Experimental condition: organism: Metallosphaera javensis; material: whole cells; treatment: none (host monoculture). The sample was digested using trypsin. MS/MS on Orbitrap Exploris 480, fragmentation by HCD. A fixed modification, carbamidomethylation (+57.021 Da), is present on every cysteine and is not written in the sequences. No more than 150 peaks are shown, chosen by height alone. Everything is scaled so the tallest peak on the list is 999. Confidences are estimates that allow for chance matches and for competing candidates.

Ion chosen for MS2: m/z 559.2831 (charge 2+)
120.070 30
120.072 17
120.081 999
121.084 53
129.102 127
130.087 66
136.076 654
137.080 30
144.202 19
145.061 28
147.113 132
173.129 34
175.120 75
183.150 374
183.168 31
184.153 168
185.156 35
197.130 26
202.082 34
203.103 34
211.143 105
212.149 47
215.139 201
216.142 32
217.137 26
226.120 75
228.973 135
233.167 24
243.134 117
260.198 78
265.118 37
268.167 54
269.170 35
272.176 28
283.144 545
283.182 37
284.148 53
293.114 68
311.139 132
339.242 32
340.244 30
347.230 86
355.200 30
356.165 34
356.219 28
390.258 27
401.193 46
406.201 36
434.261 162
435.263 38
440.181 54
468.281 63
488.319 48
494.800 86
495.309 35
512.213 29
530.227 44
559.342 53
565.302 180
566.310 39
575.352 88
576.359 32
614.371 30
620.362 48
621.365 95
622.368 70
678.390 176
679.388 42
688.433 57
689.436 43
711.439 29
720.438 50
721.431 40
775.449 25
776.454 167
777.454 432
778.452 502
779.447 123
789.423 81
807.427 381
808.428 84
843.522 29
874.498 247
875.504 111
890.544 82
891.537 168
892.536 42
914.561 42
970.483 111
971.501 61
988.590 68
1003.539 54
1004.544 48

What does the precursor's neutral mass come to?
Using (m/z − 1.00728) × 2, the mass is 1116.552 Da.

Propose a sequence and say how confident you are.
FYEIMSSLK, firm, 99%

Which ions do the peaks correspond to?
ion	m/z
F immonium	120.081
F immonium 13C	121.084
y1-H2O	129.102
y1-NH3	130.087
Y immonium	136.076
Y immonium 13C	137.080
y1	147.113
EI-CO internal	215.139
EI-CO internal 13C	216.142
EI internal	243.134
y2	260.198
YE-CO internal	265.118
a2	283.144
a2 13C	284.148
YE internal	293.114
b2	311.139
y3	347.230
y4	434.261
y4 13C	435.263
b3	440.181
y5	565.302
y5 13C	566.310
y6	678.390
y6 13C	679.388
y7-H2O	789.423
y7	807.427
y7 13C	808.428
y8	970.483

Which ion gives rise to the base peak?
The peak at m/z 120.081 is assigned to F immonium, which represents the immonium ion of phenylalanine.

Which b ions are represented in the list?
b2 and b3.